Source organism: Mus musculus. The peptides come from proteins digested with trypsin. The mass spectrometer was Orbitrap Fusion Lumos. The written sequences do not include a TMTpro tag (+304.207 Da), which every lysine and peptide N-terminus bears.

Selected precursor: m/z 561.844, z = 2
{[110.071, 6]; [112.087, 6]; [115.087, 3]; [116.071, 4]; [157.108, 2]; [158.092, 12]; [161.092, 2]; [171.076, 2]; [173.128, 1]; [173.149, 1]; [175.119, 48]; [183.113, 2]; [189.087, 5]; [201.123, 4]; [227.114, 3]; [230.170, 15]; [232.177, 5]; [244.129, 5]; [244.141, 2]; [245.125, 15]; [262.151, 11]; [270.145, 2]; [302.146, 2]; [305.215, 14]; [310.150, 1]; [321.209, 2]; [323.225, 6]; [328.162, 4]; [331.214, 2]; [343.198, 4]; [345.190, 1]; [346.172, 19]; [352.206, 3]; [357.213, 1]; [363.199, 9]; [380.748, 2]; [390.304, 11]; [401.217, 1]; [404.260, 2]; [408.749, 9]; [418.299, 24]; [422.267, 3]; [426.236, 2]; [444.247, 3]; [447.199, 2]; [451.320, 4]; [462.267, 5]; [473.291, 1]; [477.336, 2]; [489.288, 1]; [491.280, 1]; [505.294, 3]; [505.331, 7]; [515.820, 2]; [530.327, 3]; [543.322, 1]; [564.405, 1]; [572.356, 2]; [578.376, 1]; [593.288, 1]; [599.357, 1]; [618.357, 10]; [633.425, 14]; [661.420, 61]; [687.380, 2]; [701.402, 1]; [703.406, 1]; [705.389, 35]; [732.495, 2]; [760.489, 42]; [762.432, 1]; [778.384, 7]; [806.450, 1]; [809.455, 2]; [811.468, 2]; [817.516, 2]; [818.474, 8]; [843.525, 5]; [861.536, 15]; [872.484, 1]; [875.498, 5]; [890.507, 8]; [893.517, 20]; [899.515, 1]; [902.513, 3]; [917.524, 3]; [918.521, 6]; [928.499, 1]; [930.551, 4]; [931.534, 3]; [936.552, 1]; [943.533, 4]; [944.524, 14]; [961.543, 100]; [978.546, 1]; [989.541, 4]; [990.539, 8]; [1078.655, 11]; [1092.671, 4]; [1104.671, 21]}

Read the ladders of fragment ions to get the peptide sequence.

The neutral mass calculated from the precursor m/z 561.844 and charge 2+ is 1121.673 Da.

y series read C-terminus first; origin at water plus a proton (19.018):
y1 175.119: +156.101 = R
y2 262.151: +87.032 = S
y3 363.199: +101.048 = T
y4 462.267: +99.068 = V
y(n) 618.357: +156.090 = a gap consistent with R, or G + V
y(n) 705.389: +87.032 = S
Between the last y ion and the whole peptide (MH+): 417.29 = L/I with the terminal +304.21

b series, read from the N-terminus, starting from a proton (1.007):
b1 418.299: +417.292 = L/I with the terminal +304.21
b2 505.331: +87.032 = S
b(n) 661.420: +156.089 = a gap consistent with R, or G + V
b(n) 760.489: +99.069 = V
b(n) 861.536: +101.047 = T
Gap from the last b ion to MH+ - H2O: 243.13 = a gap consistent with R + S

Reading, N- to C-terminus: LS[156.089]VTSR (unresolved stretches are given as masses). Mass does not tell L from I, so L stands for either.

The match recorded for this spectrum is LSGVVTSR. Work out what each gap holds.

The gap of 156.089 is GV, calculated 156.090.
The peptide's calculated mass is 1121.673 Da.

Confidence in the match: confident
Peak assignments: 112.087 is R-NH3 immonium, 157.108 is y1-H2O, 158.092 is y1-NH3, 161.092 is int. TS-CO, 171.076 is int. TS-H2O, 173.128 is int. VT-CO, 175.119 is y1, 183.113 is int. VT-H2O, 189.087 is int. TS, 201.123 is int. VT, 244.129 is int. SGV, 244.141 is y2-H2O, 245.125 is y2-NH3, 262.151 is y2, 305.215 is cleaved tag, 343.198 is int. SGVV, 345.190 is y3-H2O, 346.172 is y3-NH3, 357.213 is int. GVVT, 363.199 is y3, 390.304 is a1, 418.299 is b1, 462.267 is y4, 477.336 is a2, 505.331 is b2, 543.322 is y5-H2O, 618.357 is y6, 633.425 is a4, 661.420 is b4, 687.380 is y7-H2O, 705.389 is y7, 732.495 is a5, 760.489 is b5, 843.525 is b6-H2O, 861.536 is b6, 930.551 is b7-H2O